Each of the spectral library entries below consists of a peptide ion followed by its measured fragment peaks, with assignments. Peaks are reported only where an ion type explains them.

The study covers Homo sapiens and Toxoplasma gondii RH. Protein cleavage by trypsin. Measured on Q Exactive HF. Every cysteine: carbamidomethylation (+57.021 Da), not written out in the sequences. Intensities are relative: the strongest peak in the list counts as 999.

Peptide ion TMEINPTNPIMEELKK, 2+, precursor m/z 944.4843
205.10	49	a2
233.10	56	b2
261.09	15	int ME
295.14	12	int NPT-H2O
313.15	14	int NPT
339.17	18	int EIN-H2O
357.18	15	int EIN
362.14	164	b3
447.23	18	a4
457.22	12	b4-H2O
471.23	23	int PIME
475.23	32	b4
517.33	13	y4
523.29	18	int PTNPI
571.26	18	b5-H2O
589.27	14	b5
600.27	53	int PIMEE
646.38	25	y5
650.35	49	y11++
777.42	101	y6
987.56	478	y8
1101.60	152	y9
1202.64	100	y10
1299.70	999	y11
1396.72	93	y12-NH3
1413.74	380	y12
1526.82	102	y13
Confidence: 0.99

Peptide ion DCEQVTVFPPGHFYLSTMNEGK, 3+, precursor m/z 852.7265
276.07	52	b2
405.11	49	b3
533.17	58	b4
632.23	34	b5
715.28	34	b6-H2O
740.85	70	y13++
766.35	77	y7
789.38	999	y14++
862.92	92	y15++
879.43	52	y8
1042.49	85	y9
1132.53	70	y20-NH3++
1383.65	128	y12
1480.68	399	y13
1577.75	621	y14
Confidence: 0.99

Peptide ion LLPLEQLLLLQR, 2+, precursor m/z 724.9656
175.12	22	y1
183.15	61	int LP-CO
199.18	28	a2
211.14	40	int LP
227.17	15	b2
242.15	17	int QL
303.18	26	y2
340.19	61	int PLE
355.24	15	int QLL
371.19	29	int LEQ
416.26	61	y3
468.24	49	int PLEQ
529.35	106	y4
611.88	133	y10++
642.43	237	y5
755.52	238	y6
883.58	512	y7
1012.62	999	y8
1125.70	506	y9
1222.75	938	y10
Confidence: 0.99

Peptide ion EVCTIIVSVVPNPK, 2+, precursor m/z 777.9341
129.10	71	y1-H2O
201.12	88	a2
244.17	160	y2
371.14	88	b3-H2O
455.26	902	y4
472.19	222	b4-H2O
554.33	157	y5
585.27	125	b5-H2O
740.43	422	y7
839.50	734	y8
952.59	999	y9
1065.67	188	y10
Confidence: 0.99